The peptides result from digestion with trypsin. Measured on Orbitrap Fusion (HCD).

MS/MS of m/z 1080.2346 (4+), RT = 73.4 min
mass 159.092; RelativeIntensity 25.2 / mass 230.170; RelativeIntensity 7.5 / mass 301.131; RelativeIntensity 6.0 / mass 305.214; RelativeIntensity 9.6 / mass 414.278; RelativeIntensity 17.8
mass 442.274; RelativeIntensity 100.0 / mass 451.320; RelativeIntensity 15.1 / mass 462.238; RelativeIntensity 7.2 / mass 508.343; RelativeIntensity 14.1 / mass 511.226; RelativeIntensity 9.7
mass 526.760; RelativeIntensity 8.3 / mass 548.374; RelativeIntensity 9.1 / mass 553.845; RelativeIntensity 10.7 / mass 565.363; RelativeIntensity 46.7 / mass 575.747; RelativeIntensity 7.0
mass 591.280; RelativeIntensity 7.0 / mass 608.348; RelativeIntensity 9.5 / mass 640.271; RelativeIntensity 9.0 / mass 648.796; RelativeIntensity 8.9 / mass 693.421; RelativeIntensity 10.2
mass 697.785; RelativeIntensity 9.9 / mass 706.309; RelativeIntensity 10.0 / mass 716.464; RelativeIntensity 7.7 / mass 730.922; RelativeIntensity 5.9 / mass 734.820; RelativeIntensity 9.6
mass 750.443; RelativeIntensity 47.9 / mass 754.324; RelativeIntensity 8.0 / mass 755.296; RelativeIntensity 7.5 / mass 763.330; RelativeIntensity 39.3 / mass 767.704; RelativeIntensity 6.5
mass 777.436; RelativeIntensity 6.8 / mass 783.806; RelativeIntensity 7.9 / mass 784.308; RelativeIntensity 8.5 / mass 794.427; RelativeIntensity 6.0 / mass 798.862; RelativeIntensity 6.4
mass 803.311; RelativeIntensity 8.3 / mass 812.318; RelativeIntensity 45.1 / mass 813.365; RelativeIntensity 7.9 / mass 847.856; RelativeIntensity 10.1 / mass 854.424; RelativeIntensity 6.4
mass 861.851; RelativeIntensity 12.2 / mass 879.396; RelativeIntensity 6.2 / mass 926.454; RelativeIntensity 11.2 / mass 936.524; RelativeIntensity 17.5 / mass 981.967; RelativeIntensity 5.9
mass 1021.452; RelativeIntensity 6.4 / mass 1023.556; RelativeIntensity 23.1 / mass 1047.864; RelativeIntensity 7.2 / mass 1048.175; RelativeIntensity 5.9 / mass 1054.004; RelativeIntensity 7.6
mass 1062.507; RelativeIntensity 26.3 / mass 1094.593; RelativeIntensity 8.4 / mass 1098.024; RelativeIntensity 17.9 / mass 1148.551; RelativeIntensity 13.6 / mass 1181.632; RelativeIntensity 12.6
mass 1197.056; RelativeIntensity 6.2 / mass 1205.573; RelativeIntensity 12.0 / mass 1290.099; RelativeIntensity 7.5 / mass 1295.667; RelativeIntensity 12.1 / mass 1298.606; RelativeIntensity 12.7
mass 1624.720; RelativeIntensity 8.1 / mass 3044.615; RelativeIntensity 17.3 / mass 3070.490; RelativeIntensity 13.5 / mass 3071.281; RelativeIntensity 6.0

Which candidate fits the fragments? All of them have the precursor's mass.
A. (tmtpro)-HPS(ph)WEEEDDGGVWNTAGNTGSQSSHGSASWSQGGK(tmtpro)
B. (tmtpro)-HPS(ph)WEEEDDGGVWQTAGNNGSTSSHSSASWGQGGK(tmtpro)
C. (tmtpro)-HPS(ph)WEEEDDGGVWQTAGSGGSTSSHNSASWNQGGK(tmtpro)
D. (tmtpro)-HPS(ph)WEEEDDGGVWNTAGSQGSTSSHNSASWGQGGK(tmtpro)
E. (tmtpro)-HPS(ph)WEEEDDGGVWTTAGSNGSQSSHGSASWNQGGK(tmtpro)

D: (tmtpro)-HPS(ph)WEEEDDGGVWNTAGSQGSTSSHNSASWGQGGK(tmtpro). Matches (b and y ions) = 21 for A, 21 for B, 17 for C, 27 for D and 17 for E.

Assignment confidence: near certain, 99%
Peak annotations: y1 at 451.320; y2 at 508.343; y3 at 565.363; y4 at 693.421; y5 at 750.443; y6 at 936.524; y7 at 1023.556; y8 at 1094.593; y9 at 1181.632; y10 at 1295.667; y14(2+) at 854.424; y16(2+) at 926.454; y19(2+) at 1062.507; y20(2+) at 1098.024; y21(2+) at 1148.551; y22(2+) at 1205.573; y23(2+) at 1298.606; b1 at 442.274; b5 at 1021.452; b5(2+) at 511.226; b6(2+) at 575.747; b7(2+) at 640.271; b8(2+) at 697.785; b9(2+) at 755.296; b10(2+) at 783.806; b11(2+) at 812.318; b12(2+) at 861.851; y17-NH3(2+) at 981.967; y22-NH3(2+) at 1197.056; y23-NH3(2+) at 1290.099; b3-H3PO4 at 608.348; b4-H3PO4 at 794.427; b5-H3PO4(2+) at 462.238; b6-H3PO4(2+) at 526.760; b7-H3PO4(2+) at 591.280; b8-H3PO4(2+) at 648.796; b9-H3PO4(2+) at 706.309; b10-H3PO4(2+) at 734.820; b11-H3PO4(2+) at 763.330; b11-H2O(2+) at 803.311; b12-H3PO4 at 1624.720; a1 at 414.278; internal-WN at 301.131; imm W at 159.092; whole tag at 305.214; b10(2+) iso1 at 784.308